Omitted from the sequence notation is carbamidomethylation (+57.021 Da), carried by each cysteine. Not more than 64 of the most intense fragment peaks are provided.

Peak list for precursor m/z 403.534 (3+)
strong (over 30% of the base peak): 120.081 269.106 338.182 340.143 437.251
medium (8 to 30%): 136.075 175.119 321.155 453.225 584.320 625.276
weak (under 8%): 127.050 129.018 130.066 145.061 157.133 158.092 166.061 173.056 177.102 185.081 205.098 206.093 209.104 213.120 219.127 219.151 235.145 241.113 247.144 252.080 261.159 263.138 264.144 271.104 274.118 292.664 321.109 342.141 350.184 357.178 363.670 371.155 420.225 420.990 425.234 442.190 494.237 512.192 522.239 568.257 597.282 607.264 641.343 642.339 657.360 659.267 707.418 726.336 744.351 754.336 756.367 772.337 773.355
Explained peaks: 175.119 is y1; 338.182 is y2; 437.251 is y3; 219.127 is y3^2; 584.320 is y4; 292.664 is y4^2; 641.343 is y5; 756.367 is y6; 269.106 is b2; 340.143 is b3; 453.225 is b4; 568.257 is b5; 625.276 is b6; 772.337 is b7; 158.092 is y1-NH3; 321.155 is y2-NH3; 420.225 is y3-NH3; 607.264 is b6-H2O; 754.336 is b7-H2O; 241.113 is a2; 425.234 is a4; 597.282 is a6; 744.351 is a7; 145.061 is int(N[Deamidated]G-CO); 173.056 is int(N[Deamidated]G); 177.102 is int(GF-CO); 205.098 is int(GF); 209.104 is int(HA); 219.151 is int(FV-CO); 235.145 is int(VY-CO); 247.144 is int(FV); 263.138 is int(VY); 357.178 is int(AIN[Deamidated]G); 120.081 is Imm-F; 136.075 is Imm-Y
Putative IDs: {"MHAIN[Deamidated]GFVYR": 0.99}
Modifications: deamidation on N5
Molecular formula: C55H81N15O14S
Monoisotopic mass: 1207.5808 Da
Explained intensity: 87%
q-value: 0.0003
Taxon: Dicentrarchus labrax
Measured neutral mass: 1207.580 Da
Residues the ladder does not order: M1-H2

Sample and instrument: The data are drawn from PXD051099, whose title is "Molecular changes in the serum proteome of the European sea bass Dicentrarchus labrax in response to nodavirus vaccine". Sampled organism(s): Dicentrarchus labrax. Cleavage enzyme: trypsin. Mass spectrometer used: Orbitrap Exploris 480.